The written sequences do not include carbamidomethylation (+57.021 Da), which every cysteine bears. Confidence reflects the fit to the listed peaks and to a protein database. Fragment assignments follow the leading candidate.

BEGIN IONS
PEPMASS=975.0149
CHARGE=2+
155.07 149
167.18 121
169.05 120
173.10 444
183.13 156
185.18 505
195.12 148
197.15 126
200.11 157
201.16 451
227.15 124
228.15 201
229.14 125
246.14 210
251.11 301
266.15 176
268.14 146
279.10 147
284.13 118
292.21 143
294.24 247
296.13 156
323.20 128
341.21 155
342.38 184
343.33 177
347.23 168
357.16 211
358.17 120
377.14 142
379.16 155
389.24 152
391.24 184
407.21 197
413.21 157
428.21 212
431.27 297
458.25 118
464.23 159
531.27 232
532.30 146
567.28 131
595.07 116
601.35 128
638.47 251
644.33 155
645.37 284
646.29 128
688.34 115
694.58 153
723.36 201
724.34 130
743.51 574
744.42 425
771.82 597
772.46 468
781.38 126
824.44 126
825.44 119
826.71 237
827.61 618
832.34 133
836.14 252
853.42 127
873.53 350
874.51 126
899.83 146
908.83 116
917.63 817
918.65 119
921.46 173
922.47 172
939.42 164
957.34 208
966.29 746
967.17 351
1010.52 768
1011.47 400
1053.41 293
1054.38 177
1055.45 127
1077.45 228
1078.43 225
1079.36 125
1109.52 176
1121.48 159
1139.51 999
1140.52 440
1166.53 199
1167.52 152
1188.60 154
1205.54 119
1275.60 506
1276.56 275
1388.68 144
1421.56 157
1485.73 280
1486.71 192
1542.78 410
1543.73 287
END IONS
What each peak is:
- 185.18: y1
- 251.11: a2
- 266.15: y2-H2O
- 279.10: b2
- 284.13: y2
- 379.16: a3
- 389.24: b3-H2O
- 407.21: b3
- 413.21: y3-H2O
- 431.27: y3
- 464.23: b4
- 638.47: y10(2+)
- 645.37: y5
- 743.51: y12(2+)
- 771.82: y13(2+)
- 836.14: y14(2+)
- 873.53: y7
- 874.51: y7 isotope
- 917.63: y15(2+)
- 921.46: b8-H2O
- 939.42: b8
- 966.29: prec-H2O(2+)
- 1010.52: y8
- 1011.47: y8 isotope
- 1139.51: y9
- 1140.52: y9 isotope
- 1188.60: b10-NH3
- 1205.54: b10
- 1275.60: y10
- 1276.56: y10 isotope
- 1388.68: y11
- 1485.73: y12
- 1486.71: y12 isotope
- 1542.78: y13
- 1543.73: y13 isotope
What it could be:
1) DYQGPLK(+8.01)EHEVTIFVR(+10.01)	secure
Explained intensity: 49%
Protein: ATP-citrate synthase (ACLY, P53396)
Species: Homo sapiens
Observed mass: 1948.015 Da
Residues the ladder does not order: T12-I13

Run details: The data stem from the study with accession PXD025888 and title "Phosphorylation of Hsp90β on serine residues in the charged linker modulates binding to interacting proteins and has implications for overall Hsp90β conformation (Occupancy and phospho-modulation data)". In terms of species, the sample is from Homo sapiens. The data come from Orbitrap Fusion. Fragment m/z values are accurate only to about 0.5.